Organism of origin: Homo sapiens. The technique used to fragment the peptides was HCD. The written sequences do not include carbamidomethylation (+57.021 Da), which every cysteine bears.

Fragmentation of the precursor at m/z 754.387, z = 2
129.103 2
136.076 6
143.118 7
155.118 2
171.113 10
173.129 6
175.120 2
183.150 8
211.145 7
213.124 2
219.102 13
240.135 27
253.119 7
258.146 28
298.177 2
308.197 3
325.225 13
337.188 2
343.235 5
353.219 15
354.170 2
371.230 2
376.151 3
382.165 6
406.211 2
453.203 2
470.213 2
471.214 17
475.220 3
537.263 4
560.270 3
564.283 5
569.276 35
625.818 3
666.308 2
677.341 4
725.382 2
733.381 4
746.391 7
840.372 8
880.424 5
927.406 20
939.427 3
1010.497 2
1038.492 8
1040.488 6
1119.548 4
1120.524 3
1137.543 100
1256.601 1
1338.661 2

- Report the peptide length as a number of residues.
  Residue count: 15.

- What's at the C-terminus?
  The residue is arginine (R).

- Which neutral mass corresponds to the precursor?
  Multiplying (m/z − 1.00728) by 2 gives a neutral mass of 1506.759 Da.

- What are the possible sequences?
  GLSIPLSSSESSSTR
Conf.: confident

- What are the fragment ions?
  143.118 is a2, 171.113 is b2, 175.120 is y1, 183.150 is int IP-CO, 211.145 is int IP, 240.135 is b3-H2O, 258.146 is b3, 298.177 is int SIP, 343.235 is a4, 353.219 is b4-H2O, 371.230 is b4, 537.263 is y5, 560.270 is y11-H2O 2+, 569.276 is y11 2+, 625.818 is y12 2+, 666.308 is y6, 840.372 is y8, 927.406 is y9, 1040.488 is y10, 1120.524 is y11-NH3, 1137.543 is y11

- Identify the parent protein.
  Protein cramped-like (CRAMP1, Q96RY5), residues 1052 to 1066.